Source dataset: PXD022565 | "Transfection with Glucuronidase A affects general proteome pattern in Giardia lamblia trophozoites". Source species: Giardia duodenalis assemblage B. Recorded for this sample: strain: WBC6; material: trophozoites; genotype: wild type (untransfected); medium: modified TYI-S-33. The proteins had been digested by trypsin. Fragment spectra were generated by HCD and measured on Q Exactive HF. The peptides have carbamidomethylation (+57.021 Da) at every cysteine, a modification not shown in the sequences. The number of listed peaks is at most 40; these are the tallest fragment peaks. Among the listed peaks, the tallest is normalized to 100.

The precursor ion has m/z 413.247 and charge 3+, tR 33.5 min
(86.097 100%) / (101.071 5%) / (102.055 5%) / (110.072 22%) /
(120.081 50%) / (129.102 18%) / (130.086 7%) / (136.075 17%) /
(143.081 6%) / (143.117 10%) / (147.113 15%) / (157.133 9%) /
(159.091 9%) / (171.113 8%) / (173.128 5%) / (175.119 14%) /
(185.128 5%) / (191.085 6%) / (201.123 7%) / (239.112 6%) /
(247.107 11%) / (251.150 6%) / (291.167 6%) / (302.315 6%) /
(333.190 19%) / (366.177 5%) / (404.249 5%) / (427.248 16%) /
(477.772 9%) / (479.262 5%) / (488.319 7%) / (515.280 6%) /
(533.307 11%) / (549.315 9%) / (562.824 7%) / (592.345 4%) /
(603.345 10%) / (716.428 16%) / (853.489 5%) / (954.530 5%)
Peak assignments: 175.119 (y1 +R) | 488.319 (y4 +TVL) | 603.345 (y5 +D) | 716.428 (y6 +L) | 853.489 (y7 +H) | 427.248 (y7^2) | 954.530 (y8 +T) | 477.772 (y8^2) | 562.824 (y10^2 +AV) | 185.128 (b2 +IA) | 157.133 (a2) | 143.117 (internal-AV-CO) | 171.113 (internal-AV) | 173.128 (internal-VT-CO) | 201.123 (internal-VT) | 239.112 (internal-TH) | 251.150 (internal-HL) | 366.177 (internal-HLD) | 86.097 (L/I immonium) | 110.072 (H immonium)
Rank 1: IAVTHLDTVLR
Chance of being right: 0.99
Not ruled out: none found
Calculated monoisotopic mass: 1236.7190 Da
Cleavages seen: 8 of 10
Residues the ladder does not order: T8-L10